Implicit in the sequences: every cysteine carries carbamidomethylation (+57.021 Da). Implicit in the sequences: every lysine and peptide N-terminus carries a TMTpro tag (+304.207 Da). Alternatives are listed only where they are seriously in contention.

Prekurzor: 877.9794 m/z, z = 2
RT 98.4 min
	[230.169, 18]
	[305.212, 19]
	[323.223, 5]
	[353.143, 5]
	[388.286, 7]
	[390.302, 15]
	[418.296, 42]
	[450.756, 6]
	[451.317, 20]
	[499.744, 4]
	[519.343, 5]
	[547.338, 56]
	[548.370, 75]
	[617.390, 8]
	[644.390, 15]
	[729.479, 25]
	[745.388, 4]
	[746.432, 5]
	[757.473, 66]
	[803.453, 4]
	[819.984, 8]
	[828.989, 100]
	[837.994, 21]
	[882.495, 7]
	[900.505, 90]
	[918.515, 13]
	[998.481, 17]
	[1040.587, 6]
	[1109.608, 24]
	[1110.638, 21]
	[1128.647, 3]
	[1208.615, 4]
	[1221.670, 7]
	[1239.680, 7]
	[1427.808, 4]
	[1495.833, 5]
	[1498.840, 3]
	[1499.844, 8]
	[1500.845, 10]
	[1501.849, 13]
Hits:
  IEPIPGES(ph)PK | 99%
Mods: phosphorylation on S8
Elemental formula: C64[13C]14H130N13[15N]4O25P
Calculated monoisotopic mass: 1753.9512 Da
Mass error: -4.0 ppm
Cleavages seen: 7 of 9
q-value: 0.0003
Measured neutral mass: 1753.944 Da
Residues whose order the peaks leave open: P5-E7
Matched peaks: y1 at 451.317 | y2 at 548.370 | y6 at 998.481 | y6(2+) at 499.744 | y8 at 1208.615 | b1 at 418.296 | b2 at 547.338 | b3 at 644.390 | b4 at 757.473 | b7 at 1040.587 | y3-H3PO4 at 617.390 | y4-H3PO4 at 746.432 | y5-H3PO4 at 803.453 | y6-H3PO4 at 900.505 | y6-H3PO4(2+) at 450.756 | y8-H3PO4 at 1110.638 | y9-H3PO4 at 1239.680 | b8-H3PO4 at 1109.608 | a1 at 390.302 | a2 at 519.343 | a4 at 729.479 | precursor-H3PO4(2+) at 828.989 | whole tag at 305.212

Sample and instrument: Conditions of this sample: fraction: 6. Enzyme: trypsin. Fragmentation was done with HCD.